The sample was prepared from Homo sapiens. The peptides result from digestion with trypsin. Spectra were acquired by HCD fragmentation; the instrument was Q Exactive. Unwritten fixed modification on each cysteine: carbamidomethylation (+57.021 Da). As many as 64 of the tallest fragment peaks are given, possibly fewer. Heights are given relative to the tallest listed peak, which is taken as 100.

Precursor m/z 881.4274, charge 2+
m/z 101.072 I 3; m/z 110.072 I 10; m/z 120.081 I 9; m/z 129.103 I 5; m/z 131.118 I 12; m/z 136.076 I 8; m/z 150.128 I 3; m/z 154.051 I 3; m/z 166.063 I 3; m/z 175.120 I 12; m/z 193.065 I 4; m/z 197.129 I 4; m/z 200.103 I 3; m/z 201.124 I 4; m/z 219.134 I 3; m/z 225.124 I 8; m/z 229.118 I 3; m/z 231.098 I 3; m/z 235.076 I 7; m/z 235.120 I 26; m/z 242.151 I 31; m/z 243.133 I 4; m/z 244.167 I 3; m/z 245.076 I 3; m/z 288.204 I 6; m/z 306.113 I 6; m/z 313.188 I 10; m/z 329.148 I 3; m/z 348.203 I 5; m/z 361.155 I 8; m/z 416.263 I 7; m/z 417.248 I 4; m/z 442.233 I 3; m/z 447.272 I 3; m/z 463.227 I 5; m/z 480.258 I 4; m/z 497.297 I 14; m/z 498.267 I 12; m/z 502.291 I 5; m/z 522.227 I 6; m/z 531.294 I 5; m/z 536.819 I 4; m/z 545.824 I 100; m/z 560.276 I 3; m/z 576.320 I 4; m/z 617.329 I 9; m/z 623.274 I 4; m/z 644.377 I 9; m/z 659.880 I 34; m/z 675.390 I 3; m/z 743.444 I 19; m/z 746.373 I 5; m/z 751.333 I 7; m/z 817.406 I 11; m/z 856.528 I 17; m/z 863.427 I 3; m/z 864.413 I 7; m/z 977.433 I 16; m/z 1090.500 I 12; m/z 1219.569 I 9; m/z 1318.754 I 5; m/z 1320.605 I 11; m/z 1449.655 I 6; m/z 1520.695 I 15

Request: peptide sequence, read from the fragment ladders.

The precursor's neutral mass is 1760.840 Da, given m/z 881.4274 and charge 2+.

y series (read from the C-terminus; start 19.018, water plus a proton):
y1 175.120: +156.102 = R
y2 288.204: +113.084 = L/I
y3 417.248: +129.044 = E
y5 617.329: +200.081 = possibly A + E
y6 746.373: +129.044 = E
y7 817.406: +71.033 = A
y8 977.433: +160.027 = C(+57.02)
y10 1219.569: +242.136 = possibly E + L/I, or K + N
y11 1320.605: +101.036 = T
y12 1449.655: +129.050 = E
y13 1520.695: +71.040 = A
How far from the last y ion to MH+? 241.15 = possibly L/I + Q

The b series is read from the N-terminus and starts from a proton (1.007):
b2 242.151: +241.144 = possibly L/I + Q
b3 313.188: +71.037 = A
b4 442.233: +129.045 = E

The steps fix {241.144}AET{242.136}CAE{200.081}ELR, where a mass stands for residues that they leave open. Read L as L or I.

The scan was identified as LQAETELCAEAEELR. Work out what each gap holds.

241.144 = LQ (calculated 241.143)
242.136 = EL (calculated 242.127)
200.081 = AE (calculated 200.080)
Calculated mass 1760.825 Da; observed 1760.840 Da.

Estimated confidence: very high
Fragment matches:
242.151	b2
977.433	y8
1520.695	y13
175.120	y1
1320.605	y11
817.406	y7
313.188	b3
617.329	y5
1219.569	y10
225.124	b2-NH3
1449.655	y12
288.204	y2
746.373	y6
417.248	y3
442.233	b4
329.148	int(QAE)
101.072	imm. Q